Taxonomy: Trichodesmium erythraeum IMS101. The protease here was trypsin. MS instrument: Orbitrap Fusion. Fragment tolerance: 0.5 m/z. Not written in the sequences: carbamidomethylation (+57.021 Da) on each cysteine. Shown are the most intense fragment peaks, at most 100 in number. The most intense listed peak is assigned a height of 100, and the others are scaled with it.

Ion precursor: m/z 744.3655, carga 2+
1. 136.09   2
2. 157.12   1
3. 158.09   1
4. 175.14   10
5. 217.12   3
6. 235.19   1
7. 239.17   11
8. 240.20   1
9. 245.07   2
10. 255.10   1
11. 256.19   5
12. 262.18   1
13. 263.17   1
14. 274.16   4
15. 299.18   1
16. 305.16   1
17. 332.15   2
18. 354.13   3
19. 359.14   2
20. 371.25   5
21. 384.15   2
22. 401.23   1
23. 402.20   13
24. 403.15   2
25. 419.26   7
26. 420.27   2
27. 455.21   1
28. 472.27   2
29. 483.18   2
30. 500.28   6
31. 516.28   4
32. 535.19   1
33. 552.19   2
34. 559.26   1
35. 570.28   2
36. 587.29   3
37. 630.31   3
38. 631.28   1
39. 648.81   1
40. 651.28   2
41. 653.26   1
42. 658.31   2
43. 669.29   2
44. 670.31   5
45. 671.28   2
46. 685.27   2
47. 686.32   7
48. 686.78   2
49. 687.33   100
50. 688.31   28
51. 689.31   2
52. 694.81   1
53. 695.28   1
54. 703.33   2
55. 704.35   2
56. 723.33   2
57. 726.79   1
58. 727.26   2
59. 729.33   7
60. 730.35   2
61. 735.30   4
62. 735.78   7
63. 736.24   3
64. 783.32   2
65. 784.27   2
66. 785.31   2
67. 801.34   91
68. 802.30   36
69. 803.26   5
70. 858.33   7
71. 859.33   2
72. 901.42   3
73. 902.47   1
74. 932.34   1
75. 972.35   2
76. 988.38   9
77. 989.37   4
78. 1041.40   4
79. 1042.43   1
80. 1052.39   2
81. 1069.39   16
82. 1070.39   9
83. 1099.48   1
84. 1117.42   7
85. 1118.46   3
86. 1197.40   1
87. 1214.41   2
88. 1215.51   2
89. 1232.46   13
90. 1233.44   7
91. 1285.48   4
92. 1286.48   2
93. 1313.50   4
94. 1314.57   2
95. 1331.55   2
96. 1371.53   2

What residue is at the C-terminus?
That is arginine (R).

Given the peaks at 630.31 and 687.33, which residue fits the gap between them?
The gap is 57.02, which matches glycine (G), residue mass 57.02.

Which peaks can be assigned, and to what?
y1 at 175.14, b2-NH3 at 239.17, b2 at 256.19, b3-NH3 at 354.13, b3 at 371.25, y3 at 419.26, y3 isotope at 420.27, a4 at 472.27, b4 at 500.28, y4-NH3 at 516.28, b5-NH3 at 570.28, b5 at 587.29, y5 at 630.31, y5 isotope at 631.28, a6 at 658.31, y6-NH3 at 670.31, y6-NH3 isotope at 671.28, b6 at 686.32, y6 at 687.33, y6 isotope at 688.31, p-H2O++ at 735.30, b7-H2O at 783.32, y7-NH3 at 785.31, b7 at 801.34, b8 at 858.33, b8 isotope at 859.33, y8 at 901.42, y8 isotope at 902.47, y9 at 988.38, y9 isotope at 989.37, a10 at 1041.40, b10 at 1069.39, b10 isotope at 1070.39, y10 at 1117.42, y10 isotope at 1118.46, y11 at 1232.46, y11 isotope at 1233.44, b12 at 1313.50, b12 isotope at 1314.57

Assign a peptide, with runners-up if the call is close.
VRDESVDGPNPFR
Certainty: 99%